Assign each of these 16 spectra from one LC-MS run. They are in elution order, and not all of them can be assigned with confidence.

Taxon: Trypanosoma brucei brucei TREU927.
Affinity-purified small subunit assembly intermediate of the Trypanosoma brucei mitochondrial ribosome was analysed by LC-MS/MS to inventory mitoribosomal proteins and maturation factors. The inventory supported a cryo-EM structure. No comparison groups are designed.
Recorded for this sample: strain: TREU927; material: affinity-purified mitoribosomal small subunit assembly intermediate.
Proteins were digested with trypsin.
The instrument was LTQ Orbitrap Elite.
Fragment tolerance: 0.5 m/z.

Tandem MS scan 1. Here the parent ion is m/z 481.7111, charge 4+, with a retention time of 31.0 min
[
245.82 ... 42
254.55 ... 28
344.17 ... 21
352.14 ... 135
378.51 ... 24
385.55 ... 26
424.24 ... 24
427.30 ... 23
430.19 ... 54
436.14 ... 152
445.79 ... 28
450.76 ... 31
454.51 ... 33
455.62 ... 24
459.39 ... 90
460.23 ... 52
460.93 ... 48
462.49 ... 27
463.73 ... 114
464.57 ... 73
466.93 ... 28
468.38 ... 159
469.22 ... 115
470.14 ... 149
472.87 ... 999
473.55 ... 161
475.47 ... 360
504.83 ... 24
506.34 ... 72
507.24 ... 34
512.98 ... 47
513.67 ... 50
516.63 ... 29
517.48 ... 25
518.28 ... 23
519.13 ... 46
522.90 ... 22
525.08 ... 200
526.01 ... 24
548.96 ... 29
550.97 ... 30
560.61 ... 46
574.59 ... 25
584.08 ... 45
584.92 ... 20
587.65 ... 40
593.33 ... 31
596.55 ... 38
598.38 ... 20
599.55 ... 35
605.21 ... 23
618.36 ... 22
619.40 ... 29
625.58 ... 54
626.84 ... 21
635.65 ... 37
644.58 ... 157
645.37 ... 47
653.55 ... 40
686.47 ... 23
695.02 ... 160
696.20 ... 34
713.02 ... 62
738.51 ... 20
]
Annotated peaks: 352.14 b3, 506.34 y4, 644.58 y10 2+ or b11-H2O 2+, 695.02 y11 2+
Ranking:
  HVDPSTNEIC[Carbamidomethyl]NIEMVK with a calcium ion in place of two protons (+37.947 Da) (unlocalised) (confidence 90%)

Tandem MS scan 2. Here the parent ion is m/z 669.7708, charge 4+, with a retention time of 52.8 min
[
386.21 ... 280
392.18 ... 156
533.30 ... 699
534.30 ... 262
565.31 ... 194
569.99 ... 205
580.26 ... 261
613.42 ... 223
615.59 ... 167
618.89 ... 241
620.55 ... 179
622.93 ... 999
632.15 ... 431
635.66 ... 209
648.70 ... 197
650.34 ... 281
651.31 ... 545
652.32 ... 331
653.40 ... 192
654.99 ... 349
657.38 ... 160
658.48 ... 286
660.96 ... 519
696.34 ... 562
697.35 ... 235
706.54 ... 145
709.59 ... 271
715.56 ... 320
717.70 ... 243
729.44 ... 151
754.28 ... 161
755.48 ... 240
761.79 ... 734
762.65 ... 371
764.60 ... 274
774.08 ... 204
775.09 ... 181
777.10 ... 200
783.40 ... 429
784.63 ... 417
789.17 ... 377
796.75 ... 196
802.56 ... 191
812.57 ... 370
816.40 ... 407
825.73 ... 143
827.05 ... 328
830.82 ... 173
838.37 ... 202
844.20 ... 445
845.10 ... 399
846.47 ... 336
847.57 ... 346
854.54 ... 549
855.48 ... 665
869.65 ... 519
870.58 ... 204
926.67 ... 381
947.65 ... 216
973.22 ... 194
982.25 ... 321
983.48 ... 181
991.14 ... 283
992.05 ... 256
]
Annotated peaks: 386.21 y3, 533.30 y4, 534.30 y4 isotope, 696.34 y5, 697.35 y5 isotope, 774.08 y12 2+, 783.40 y6, 847.57 y13 2+, 854.54 b16 2+, 926.67 y15 2+, 947.65 b17 2+, 991.14 b18 2+
Ranking:
  STHAEDSPSAFSSYSDWSYFNPR + a calcium ion in place of two protons (+37.947 Da) (site open) (confidence 40%)
  none of these (confidence 60%)

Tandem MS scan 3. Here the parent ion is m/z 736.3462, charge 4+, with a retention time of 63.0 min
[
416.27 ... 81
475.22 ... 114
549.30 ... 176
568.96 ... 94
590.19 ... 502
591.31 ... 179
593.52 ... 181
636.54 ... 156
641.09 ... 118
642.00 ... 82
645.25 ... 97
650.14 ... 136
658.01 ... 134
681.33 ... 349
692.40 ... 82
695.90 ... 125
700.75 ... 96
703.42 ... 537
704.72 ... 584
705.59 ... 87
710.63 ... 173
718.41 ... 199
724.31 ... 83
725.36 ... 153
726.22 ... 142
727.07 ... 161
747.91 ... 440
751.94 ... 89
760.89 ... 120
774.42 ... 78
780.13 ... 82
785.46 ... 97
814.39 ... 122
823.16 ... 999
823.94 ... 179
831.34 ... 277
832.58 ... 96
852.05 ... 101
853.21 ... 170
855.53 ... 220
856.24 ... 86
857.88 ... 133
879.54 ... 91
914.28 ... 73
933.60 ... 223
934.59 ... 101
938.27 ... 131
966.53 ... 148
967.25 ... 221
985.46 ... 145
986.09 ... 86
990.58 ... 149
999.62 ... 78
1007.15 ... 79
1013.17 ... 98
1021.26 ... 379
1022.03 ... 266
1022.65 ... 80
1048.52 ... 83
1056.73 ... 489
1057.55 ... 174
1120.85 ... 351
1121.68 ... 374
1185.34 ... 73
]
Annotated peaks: 416.27 y7 2+, 475.22 y4, 590.19 y5, 591.31 y5 isotope, 703.42 y6, 774.42 y14 2+, 823.16 y15 2+, 831.34 y7, 879.54 y16 2+, 985.46 b15 2+, 999.62 b7, 1021.26 y18 2+ or b16 2+, 1056.73 b17 2+, 1120.85 b18 2+, 1185.34 b8
Ranking:
  WWHTQYPWLPNVPPEAAQIDEAQK with a potassium ion in place of a proton (+37.956 Da) (unlocalised) (confidence 90%)

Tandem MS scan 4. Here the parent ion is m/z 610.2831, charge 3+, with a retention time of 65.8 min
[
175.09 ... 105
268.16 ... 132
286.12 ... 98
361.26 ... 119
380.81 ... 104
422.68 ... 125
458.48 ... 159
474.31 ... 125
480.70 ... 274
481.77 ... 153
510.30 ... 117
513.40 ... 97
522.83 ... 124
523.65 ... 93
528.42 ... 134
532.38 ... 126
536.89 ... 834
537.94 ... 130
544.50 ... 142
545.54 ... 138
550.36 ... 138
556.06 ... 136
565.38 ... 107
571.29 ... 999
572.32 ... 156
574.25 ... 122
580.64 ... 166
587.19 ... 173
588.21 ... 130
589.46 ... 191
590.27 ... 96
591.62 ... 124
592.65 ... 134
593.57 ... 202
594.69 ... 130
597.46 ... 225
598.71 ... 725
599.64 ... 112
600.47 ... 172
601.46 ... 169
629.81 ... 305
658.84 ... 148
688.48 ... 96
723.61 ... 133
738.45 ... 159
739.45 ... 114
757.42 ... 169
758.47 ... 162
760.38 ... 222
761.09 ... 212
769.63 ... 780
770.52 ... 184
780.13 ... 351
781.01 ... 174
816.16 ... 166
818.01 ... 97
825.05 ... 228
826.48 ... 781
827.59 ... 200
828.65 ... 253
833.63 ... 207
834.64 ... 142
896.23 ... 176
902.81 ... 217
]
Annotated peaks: 175.09 y1, 286.12 y2-H2O or y5 2+, 361.26 y3, 474.31 y4, 536.89 b9 2+, 565.38 b4, 571.29 y5, 572.32 y5 isotope, 629.81 b10 2+, 757.42 y6, 769.63 y13 2+, 833.63 y14 2+
Ranking:
  YQC[Carbamidomethyl]LLAGVEWPLGER + a calcium ion in place of two protons (+37.947 Da) (site open) (confidence 90%)

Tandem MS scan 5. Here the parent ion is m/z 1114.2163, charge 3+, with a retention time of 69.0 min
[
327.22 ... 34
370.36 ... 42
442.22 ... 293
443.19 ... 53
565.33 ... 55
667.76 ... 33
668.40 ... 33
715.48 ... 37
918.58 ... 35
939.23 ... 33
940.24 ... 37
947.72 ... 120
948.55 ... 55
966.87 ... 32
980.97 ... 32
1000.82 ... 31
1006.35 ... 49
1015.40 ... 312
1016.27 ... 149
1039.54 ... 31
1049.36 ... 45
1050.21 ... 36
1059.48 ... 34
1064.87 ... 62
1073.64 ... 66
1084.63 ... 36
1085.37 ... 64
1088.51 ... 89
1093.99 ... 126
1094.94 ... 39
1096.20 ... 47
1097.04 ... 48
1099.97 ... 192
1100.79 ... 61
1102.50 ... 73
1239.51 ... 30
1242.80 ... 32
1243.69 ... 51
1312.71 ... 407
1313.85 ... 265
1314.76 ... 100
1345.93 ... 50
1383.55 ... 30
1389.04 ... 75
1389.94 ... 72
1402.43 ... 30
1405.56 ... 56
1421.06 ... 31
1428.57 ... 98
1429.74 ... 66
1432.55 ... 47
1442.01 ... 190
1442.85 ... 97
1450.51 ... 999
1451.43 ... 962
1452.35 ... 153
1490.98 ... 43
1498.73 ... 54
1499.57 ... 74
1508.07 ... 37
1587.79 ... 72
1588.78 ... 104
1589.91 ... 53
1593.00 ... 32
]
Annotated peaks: no ion series assigned
Ranking: no confident match

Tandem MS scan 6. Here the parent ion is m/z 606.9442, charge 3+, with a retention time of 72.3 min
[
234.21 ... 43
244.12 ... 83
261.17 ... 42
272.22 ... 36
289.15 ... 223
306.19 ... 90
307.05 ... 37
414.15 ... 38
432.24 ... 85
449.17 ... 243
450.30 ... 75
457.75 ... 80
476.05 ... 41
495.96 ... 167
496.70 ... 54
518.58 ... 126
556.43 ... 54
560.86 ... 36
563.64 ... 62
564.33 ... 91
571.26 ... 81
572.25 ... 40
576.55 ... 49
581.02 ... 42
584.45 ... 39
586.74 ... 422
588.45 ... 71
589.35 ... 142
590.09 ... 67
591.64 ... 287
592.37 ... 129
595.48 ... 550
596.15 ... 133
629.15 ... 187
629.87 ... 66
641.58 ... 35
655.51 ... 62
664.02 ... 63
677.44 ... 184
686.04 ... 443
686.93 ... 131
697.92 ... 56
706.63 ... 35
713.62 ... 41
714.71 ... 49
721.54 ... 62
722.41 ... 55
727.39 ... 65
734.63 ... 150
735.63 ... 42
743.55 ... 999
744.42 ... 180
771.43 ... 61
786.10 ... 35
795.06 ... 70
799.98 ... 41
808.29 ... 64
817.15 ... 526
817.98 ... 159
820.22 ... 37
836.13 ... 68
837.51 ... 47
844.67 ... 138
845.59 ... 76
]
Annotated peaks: no ion series assigned
Ranking: no reliable match

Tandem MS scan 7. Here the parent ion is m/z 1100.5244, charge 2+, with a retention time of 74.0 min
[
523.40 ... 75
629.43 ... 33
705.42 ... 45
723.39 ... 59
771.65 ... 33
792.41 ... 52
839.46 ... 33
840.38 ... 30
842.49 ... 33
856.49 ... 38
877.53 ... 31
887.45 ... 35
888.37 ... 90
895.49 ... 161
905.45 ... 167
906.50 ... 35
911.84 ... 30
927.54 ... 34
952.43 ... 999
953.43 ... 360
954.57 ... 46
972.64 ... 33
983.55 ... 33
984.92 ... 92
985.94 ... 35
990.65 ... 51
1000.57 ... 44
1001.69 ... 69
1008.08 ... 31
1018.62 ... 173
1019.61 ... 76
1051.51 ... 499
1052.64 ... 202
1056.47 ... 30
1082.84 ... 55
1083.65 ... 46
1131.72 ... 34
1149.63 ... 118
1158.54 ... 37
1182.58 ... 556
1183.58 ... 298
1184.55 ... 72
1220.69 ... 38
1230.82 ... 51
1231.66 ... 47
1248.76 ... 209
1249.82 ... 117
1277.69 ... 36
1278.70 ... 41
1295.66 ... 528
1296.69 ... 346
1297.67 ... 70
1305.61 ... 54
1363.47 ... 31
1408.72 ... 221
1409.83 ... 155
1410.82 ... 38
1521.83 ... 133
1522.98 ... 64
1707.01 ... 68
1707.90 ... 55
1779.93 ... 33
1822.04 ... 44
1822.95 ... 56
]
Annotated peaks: 523.40 y4, 705.42 y6-H2O, 723.39 y6, 792.41 b7, 887.45 b8-H2O, 888.37 b8-NH3, 895.49 y8, 905.45 b8, 906.50 b8 isotope, 952.43 y9, 953.43 y9 isotope, 984.92 y18 2+, 990.65 a9, 1000.57 b9-H2O, 1018.62 b9, 1019.61 b9 isotope, 1051.51 y10, 1052.64 y10 isotope, 1149.63 b10, 1182.58 y11, 1183.58 y11 isotope, 1220.69 a11, 1248.76 b11, 1249.82 b11 isotope, 1278.70 y12-NH3, 1295.66 y12, 1296.69 y12 isotope, 1305.61 b12, 1408.72 y13, 1409.83 y13 isotope, 1521.83 y14, 1522.98 y14 isotope, 1707.01 y16, 1707.90 y16 isotope, 1822.04 y17, 1822.95 y17 isotope
Ranking:
  AC[Carbamidomethyl]FN[Deamidated]GQLLLMVGGDAETFQK (confidence 85%)
  AC[Carbamidomethyl]FNGQ[Deamidated]LLLMVGGDAETFQK (confidence 10%)
Error: +0.1 ppm
Cleavages seen: 12 of 19
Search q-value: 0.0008
Residues the ladder does not order: A1-C2, G5-Q6, G13-D14, A15-E16, T17-K20

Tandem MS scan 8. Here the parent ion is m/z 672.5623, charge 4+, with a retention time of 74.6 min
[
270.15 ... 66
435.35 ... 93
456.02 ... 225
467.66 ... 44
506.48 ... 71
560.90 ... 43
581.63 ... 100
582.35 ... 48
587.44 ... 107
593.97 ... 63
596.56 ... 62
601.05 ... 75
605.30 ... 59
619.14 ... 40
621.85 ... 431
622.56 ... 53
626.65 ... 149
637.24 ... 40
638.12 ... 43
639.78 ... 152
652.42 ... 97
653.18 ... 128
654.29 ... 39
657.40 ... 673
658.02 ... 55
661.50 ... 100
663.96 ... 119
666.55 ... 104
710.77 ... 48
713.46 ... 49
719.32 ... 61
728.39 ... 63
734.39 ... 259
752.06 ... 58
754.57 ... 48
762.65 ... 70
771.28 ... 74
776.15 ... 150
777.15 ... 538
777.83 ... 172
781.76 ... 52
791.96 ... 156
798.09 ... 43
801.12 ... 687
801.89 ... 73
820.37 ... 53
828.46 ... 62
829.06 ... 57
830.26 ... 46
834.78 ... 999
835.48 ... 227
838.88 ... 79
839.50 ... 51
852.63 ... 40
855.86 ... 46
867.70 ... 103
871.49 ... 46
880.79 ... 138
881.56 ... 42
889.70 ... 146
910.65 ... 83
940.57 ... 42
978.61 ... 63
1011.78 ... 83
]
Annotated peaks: 435.35 y3, 456.02 y7 2+, 666.55 y5, 734.39 y20 3+, 776.15 y13 2+, 777.15 y21 3+, 801.12 y22 3+, 834.78 y23 3+, 880.79 b18-H2O 2+, 889.70 b18 2+, 910.65 y7, 1011.78 y8 or b20 2+
Ranking:
  DATAEAAGVTHIPAADFTPFC[Carbamidomethyl]AFLR, carrying a calcium ion in place of two protons (+37.947 Da) at an undetermined site (confidence 90%)

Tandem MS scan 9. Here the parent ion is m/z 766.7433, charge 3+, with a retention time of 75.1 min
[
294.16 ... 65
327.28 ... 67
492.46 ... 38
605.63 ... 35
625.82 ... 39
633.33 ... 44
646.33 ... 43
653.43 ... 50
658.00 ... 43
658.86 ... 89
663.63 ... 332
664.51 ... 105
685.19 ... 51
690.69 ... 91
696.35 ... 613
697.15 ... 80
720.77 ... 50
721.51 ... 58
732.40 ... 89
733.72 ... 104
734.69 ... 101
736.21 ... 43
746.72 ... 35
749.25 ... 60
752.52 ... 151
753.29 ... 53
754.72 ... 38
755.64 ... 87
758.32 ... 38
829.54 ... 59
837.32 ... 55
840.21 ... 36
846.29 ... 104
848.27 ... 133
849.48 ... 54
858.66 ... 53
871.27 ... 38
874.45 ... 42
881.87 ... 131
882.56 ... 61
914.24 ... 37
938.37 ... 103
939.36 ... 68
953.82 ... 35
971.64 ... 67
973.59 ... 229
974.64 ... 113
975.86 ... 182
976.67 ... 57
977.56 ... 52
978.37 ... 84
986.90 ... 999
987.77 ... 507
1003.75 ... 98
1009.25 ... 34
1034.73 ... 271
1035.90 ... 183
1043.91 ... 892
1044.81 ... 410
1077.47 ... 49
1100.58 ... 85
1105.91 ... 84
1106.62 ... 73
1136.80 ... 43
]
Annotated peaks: 294.16 y2, 327.28 b3, 492.46 y4, 605.63 y5, 663.63 y10 2+, 696.35 y17 3+, 721.51 b7, 733.72 y6, 846.29 y13 2+, 858.66 b8, 881.87 y14 2+, 938.37 y15 2+, 953.82 b16 2+, 973.59 b9, 974.64 b9 isotope, 986.90 y16 2+, 1034.73 y8, 1035.90 y8 isotope, 1043.91 y17 2+, 1100.58 y18 2+, 1136.80 b10
Ranking:
  VLNPLAIDDYKWDQLVVFK with a sodium ion in place of a proton (+21.982 Da); the site is not settled (confidence 90%)

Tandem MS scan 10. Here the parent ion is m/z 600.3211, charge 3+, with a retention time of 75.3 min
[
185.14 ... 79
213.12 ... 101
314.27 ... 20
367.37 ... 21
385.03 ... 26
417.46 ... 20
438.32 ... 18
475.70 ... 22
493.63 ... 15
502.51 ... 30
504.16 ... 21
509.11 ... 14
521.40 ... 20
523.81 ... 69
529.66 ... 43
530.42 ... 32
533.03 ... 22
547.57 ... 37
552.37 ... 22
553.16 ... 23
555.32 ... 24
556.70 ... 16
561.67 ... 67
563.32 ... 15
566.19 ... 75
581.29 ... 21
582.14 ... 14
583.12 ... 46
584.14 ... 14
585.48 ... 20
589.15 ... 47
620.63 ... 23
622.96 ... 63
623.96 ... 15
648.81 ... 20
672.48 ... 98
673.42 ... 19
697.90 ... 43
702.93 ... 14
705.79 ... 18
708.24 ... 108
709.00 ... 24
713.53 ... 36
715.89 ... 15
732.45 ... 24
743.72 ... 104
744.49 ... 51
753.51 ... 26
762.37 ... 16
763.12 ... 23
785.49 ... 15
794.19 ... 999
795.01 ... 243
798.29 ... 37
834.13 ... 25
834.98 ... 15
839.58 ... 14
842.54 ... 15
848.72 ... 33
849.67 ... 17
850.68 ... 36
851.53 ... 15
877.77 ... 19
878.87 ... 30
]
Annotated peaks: 185.14 a2, 213.12 b2, 314.27 b3, 555.32 b6, 622.96 y9 2+, 672.48 y10 2+, 708.24 y11 2+, 743.72 y12 2+, 794.19 y13 2+, 850.68 y14 2+
Ranking:
  VITAAVLC[Carbamidomethyl]YLQELQR with a sodium ion in place of a proton (+21.982 Da) (unlocalised) (confidence 90%)

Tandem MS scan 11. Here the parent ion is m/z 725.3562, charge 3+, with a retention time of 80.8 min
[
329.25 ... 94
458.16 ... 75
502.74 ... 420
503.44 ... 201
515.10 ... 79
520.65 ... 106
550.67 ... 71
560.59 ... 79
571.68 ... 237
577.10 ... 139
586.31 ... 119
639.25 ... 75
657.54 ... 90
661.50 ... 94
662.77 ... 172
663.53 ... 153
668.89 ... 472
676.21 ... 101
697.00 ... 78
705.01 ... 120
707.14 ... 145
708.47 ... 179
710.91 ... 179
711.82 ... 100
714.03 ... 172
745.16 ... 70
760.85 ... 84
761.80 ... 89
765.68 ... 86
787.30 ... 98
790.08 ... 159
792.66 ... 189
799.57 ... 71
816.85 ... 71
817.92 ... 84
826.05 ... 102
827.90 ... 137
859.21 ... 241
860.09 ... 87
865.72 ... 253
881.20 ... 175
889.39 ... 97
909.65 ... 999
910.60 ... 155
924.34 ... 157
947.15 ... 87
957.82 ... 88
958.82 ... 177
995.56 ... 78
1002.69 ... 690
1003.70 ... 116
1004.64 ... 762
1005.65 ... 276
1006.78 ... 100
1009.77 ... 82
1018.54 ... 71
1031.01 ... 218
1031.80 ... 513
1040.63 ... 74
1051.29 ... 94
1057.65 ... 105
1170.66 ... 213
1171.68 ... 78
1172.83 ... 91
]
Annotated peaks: 329.25 a3, 458.16 b4, 502.74 y8 2+, 560.59 y4, 661.50 y5, 668.89 y16 3+, 708.47 b6, 792.66 y6, 859.21 y14 2+, 889.39 b15 2+ or y7-H2O, 909.65 y15 2+, 1002.69 y16 2+, 1004.64 y8, 1005.65 y8 isotope, 1031.01 y17 2+, 1057.65 b9, 1170.66 b10, 1171.68 b10 isotope
Ranking:
  LGWTDLFTTIPDMTYHIK and a sodium ion in place of a proton (+21.982 Da), position not fixed by the fragments (confidence 90%)

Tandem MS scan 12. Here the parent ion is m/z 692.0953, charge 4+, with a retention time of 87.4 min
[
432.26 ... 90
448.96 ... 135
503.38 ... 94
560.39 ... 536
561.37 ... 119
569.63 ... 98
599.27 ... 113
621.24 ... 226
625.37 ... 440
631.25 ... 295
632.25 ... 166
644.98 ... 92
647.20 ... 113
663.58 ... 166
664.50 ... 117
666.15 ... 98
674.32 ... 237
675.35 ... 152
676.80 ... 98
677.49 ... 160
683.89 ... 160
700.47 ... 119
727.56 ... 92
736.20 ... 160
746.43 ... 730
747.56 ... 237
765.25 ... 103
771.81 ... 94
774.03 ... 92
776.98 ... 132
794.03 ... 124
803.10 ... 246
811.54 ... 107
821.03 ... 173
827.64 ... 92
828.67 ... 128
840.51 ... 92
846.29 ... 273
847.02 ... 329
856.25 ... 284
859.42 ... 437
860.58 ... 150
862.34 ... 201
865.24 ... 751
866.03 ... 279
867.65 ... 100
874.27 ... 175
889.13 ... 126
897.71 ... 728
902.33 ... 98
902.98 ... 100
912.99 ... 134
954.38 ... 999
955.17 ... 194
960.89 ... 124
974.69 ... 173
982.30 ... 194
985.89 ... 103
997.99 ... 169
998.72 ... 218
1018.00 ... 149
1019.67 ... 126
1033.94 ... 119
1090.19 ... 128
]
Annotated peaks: no ion series assigned
Ranking: unassigned

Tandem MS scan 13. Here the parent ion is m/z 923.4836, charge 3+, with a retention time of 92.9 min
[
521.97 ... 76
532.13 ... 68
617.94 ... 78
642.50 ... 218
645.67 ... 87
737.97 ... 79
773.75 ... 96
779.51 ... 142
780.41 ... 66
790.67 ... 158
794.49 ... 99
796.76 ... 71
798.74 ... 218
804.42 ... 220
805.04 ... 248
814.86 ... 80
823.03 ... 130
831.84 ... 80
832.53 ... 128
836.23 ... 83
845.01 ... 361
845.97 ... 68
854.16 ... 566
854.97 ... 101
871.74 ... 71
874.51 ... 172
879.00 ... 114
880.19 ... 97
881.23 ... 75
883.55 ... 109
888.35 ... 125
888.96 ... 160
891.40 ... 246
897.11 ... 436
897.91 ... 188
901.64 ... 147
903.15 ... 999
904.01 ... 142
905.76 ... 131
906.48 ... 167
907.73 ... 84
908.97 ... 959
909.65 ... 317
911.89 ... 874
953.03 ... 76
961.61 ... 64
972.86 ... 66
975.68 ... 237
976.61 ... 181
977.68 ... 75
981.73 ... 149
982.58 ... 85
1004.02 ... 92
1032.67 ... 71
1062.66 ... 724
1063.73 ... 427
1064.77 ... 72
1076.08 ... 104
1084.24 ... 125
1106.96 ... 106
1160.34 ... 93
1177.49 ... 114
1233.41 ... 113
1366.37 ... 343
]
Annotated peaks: 532.13 y10 2+, 642.50 y6, 779.51 y7, 796.76 b14 2+, 845.01 b15-H2O 2+, 854.16 b15 2+, 975.68 y9, 976.61 y9 isotope, 1062.66 y10, 1063.73 y10 isotope
Ranking:
  EIDSLWSLLNATPLDSPVHGILALR and a potassium ion in place of a proton (+37.956 Da), position not fixed by the fragments (confidence 40%)
  none of these (confidence 60%)

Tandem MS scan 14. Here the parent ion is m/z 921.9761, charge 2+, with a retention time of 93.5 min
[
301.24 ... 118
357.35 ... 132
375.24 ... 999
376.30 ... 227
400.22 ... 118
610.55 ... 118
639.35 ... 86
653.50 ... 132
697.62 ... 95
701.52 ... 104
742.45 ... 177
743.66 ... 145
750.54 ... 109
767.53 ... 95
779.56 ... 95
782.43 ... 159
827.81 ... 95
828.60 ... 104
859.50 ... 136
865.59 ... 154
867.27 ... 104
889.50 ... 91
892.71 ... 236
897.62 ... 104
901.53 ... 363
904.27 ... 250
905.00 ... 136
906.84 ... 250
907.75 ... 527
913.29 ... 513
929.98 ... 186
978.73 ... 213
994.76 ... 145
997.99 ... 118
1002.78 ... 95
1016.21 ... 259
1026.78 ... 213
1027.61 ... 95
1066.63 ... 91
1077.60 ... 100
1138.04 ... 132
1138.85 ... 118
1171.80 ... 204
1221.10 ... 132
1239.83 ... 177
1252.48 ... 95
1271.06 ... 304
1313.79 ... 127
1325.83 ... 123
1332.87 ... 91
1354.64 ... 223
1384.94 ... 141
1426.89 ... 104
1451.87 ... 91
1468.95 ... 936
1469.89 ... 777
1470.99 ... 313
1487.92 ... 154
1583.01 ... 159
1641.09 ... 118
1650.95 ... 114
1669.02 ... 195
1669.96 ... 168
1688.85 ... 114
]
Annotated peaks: no ion series assigned
Ranking: no reliable match

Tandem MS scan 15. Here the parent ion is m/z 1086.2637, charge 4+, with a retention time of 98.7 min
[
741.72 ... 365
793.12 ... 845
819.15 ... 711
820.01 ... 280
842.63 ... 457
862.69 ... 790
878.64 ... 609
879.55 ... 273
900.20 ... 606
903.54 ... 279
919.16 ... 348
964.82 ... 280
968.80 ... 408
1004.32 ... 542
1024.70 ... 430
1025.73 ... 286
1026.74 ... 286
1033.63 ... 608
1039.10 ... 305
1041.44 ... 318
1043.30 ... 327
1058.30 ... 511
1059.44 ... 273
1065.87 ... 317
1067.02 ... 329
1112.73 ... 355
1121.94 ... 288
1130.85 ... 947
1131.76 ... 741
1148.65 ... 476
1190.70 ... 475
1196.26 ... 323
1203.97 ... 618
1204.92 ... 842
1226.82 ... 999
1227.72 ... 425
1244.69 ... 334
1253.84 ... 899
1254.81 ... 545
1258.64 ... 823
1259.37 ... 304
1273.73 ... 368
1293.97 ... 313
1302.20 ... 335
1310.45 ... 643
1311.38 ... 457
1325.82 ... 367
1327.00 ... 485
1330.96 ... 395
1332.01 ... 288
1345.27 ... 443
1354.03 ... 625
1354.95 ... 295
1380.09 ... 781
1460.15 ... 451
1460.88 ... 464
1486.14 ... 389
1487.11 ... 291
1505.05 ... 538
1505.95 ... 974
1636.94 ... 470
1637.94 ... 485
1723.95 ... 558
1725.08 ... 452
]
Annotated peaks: 741.72 y6, 878.64 y7, 879.55 y7 isotope, 964.82 b18 2+, 1041.44 y27 3+, 1112.73 y9, 1121.94 b21-H2O 2+, 1130.85 b21 2+, 1148.65 y30 3+, 1226.82 y10, 1227.72 y10 isotope, 1253.84 b23 2+, 1258.64 y33 3+, 1310.45 b24 2+, 1325.82 y11, 1354.03 b25 2+, 1380.09 y24 2+, 1505.05 y26 2+, 1636.94 y14, 1637.94 y14 isotope, 1723.95 y15, 1725.08 y15 isotope
Ranking:
  DVNGALGC[Carbamidomethyl]LYGTLPDVDEFGQFVISPDVVNSFHQFGYVK with a potassium ion in place of a proton (+37.956 Da); the site is not settled (confidence 40%)
  none of these (confidence 60%)

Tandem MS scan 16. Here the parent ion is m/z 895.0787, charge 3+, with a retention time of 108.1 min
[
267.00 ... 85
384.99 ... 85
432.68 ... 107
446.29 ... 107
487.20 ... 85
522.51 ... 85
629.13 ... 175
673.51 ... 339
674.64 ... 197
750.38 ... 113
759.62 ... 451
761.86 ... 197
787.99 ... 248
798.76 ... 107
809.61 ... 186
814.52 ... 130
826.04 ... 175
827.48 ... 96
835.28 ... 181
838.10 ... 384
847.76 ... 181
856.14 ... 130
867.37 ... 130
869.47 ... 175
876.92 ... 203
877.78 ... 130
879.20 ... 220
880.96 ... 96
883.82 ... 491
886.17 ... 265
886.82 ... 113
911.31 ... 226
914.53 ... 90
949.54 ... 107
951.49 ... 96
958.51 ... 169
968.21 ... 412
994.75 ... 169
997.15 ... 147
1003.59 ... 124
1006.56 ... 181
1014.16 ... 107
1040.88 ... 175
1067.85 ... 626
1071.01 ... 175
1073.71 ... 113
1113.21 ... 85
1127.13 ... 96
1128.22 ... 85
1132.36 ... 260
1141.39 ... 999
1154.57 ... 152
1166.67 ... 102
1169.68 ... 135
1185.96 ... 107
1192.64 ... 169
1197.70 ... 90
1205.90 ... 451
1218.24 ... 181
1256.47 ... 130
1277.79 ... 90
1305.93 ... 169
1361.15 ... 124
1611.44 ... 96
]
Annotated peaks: 673.51 y6, 750.38 b13-H2O 2+, 759.62 b13 2+, 787.99 b14 2+, 814.52 b15-H2O 2+, 867.37 b16 2+, 911.31 y16 2+, 951.49 y8, 968.21 y17 2+, 997.15 b18-H2O 2+, 1003.59 y18 2+, 1067.85 y19 2+, 1141.39 y20 2+, 1166.67 y11, 1205.90 y21 2+, 1256.47 y22 2+
Ranking:
  GDTEFQALVEFIEGASYDQLISGR plus a calcium ion in place of two protons (+37.947 Da), site not determined (confidence 90%)